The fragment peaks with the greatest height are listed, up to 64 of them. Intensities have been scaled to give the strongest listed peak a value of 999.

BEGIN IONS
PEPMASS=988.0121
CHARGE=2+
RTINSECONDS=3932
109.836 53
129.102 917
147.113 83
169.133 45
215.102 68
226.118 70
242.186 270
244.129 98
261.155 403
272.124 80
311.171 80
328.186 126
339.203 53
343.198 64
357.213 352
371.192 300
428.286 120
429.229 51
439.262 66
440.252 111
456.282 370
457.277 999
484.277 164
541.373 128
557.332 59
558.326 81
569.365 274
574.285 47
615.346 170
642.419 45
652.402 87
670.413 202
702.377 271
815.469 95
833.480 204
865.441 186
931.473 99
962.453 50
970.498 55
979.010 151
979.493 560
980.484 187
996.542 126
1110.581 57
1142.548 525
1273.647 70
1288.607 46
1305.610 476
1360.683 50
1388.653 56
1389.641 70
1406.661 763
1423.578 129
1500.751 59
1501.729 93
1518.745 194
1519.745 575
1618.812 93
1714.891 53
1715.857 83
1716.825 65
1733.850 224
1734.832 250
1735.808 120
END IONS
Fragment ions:
| m/z | ion |
|---|---|
| 129.10 | y1-H2O |
| 147.11 | y1 |
| 215.10 | int DV |
| 242.19 | b2 |
| 244.13 | y2-NH3 |
| 261.16 | y2 |
| 311.17 | int PVN |
| 328.19 | int DVL |
| 339.20 | b3-H2O |
| 343.20 | y3-NH3 |
| 357.21 | b3 |
| 428.29 | a4 |
| 440.25 | y4-NH3 |
| 456.28 | b4 |
| 457.28 | y4 |
| 541.37 | a5 |
| 558.33 | y5 |
| 569.37 | b5 |
| 615.35 | y6 |
| 642.42 | a6 |
| 652.40 | b6-H2O |
| 670.41 | b6 |
| 702.38 | y7 |
| 815.47 | b7-H2O |
| 833.48 | b7 |
| 865.44 | y8 |
| 931.47 | y16^2+ |
| 962.45 | y9-NH3 |
| 979.01 | prec-H2O^2+ |
| 979.49 | y9 |
| 996.54 | b8 |
| 1110.58 | b9 |
| 1142.55 | y10 |
| 1273.65 | b10 |
| 1305.61 | y11 |
| 1360.68 | b11 |
| 1388.65 | y12-H2O |
| 1389.64 | y12-NH3 |
| 1406.66 | y12 |
| 1500.75 | b13-H2O |
| 1501.73 | b13-NH3 |
| 1518.75 | b13 |
| 1519.75 | y13 |
| 1618.81 | y14 |
| 1716.83 | y15-NH3 |
| 1733.85 | y15 |
Best match: LKDVLTYYNYSGTPVNK [confident]
Precursor error: -0.1 ppm
Explained intensity: 85%
Bonds covered: 15 of 16
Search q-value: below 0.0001
Measured neutral mass: 1974.010 Da
Residues the ladder does not order: P14-V15

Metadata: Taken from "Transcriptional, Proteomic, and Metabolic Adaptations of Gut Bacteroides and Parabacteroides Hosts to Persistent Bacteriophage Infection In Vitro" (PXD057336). Digestion of the proteins employed trypsin. MS/MS on Orbitrap Exploris 480, fragmentation by HCD.